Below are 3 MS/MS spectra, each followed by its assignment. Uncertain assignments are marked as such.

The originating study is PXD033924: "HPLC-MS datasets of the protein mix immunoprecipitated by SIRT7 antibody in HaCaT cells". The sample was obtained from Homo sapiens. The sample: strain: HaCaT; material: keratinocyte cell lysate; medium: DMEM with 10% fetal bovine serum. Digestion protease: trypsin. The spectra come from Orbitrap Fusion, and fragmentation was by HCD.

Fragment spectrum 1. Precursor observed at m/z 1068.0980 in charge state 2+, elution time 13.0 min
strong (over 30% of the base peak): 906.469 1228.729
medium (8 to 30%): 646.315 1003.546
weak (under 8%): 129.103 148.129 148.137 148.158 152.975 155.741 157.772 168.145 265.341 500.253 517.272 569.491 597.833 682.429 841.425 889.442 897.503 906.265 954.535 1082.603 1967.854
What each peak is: none
Assignment: none found
Measured neutral mass: 2134.181 Da

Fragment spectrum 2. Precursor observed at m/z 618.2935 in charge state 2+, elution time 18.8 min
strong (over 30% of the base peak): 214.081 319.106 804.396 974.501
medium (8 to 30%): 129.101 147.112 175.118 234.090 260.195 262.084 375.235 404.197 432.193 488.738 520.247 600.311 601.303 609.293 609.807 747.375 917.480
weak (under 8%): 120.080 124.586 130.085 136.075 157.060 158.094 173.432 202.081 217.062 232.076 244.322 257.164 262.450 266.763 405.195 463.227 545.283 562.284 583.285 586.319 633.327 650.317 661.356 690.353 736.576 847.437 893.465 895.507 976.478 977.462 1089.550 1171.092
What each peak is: 158.09 [y1-NH3], 175.12 [y1], 202.08 [int. GGS], 232.08 [int. C[+71.0371]G], 234.09 [a2], 262.08 [b2], 319.11 [b3], 404.20 [a4], 432.19 [b4], 463.23 [y5], 520.25 [y6], 609.29 [precursor-H2O 2+], 633.33 [y7], 690.35 [y8], 747.38 [y9], 804.40 [y10], 917.48 [y11], 974.50 [y12]
Assignment: SC[+71.0371]GIGGGIGGGSSR (good, 90%)
Measured neutral mass: 1234.572 Da

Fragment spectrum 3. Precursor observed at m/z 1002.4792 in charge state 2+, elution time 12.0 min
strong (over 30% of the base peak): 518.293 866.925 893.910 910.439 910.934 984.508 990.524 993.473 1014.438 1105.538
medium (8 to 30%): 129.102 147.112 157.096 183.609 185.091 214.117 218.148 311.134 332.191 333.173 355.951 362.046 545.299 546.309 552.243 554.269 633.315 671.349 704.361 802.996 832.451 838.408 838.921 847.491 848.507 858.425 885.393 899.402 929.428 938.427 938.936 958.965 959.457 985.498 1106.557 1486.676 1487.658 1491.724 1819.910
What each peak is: 129.10 [y1-H2O], 147.11 [y1], 157.10 [a2], 185.09 [b2], 218.15 [y2], 311.13 [b4-H2O], 333.17 [y3], 518.29 [y5], 552.24 [b7-H2O], 633.32 [y6], 704.36 [y7], 832.45 [y8], 838.41 [y17 2+], 866.93 [y18 2+], 885.39 [b19-NH3 2+], 893.91 [b19 2+], 899.40 [b10], 910.44 [y19 2+], 910.93 [y19 2+ M+1], 929.43 [b20 2+], 958.97 [y20 2+], 990.52 [y10], 993.47 [precursor-H2O 2+], 1014.44 [b11], 1105.54 [y11], 1486.68 [b16], 1491.72 [y15]
Assignment: SPSGPSGSLEN[Deamidated]GTKADGKDAK (firm, 99%)
Explained intensity: 69% | Source protein: Tripartite motif-containing protein 29 (TRIM29, Q14134) | Location: 21-41 | Organism: Homo sapiens | Measured neutral mass: 2002.944 Da